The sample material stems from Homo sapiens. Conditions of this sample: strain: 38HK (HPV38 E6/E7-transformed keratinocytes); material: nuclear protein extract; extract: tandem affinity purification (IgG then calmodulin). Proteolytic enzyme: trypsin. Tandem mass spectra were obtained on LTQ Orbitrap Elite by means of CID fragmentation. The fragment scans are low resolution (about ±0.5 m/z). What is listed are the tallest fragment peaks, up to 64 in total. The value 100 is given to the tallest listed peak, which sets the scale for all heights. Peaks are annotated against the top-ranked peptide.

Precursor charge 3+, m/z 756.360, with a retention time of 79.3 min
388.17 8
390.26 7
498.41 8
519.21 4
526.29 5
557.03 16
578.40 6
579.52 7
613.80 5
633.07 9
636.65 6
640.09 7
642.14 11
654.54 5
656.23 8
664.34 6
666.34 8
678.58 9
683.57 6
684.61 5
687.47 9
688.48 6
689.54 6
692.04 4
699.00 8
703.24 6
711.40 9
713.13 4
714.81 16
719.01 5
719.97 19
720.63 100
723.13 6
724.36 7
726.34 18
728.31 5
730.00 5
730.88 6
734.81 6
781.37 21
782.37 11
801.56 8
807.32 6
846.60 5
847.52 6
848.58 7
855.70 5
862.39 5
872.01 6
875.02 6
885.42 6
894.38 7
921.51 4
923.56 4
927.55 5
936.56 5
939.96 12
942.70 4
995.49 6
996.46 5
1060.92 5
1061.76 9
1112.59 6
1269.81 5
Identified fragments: y3 +NEK at 390.26 | y4 +E at 519.21 | y5 +F at 666.34 | y6 +D at 781.37 | y7 +L at 894.38 | y8 +T at 995.49 | y9++ +C(cam) at 578.40 | y10++ +A at 613.80 | b5 at 526.29 | b6 +Q at 654.54 | b10 at 1112.59 | b10++ at 557.03 | b12++ +C(cam)T at 687.47 | b14++ +LD at 801.56 | b15++ +F at 875.02 | b12-H2O++ at 678.58 | y8++ or a5 at 498.41
Hits:
#1 VALLEQQMQAC(cam)TLDFENEK [almost certain, 99%]
Formula: C96H155N25O34S2; Explained intensity: 24%; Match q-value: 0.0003; Organism: Homo sapiens; Measured neutral mass: 2266.058 Da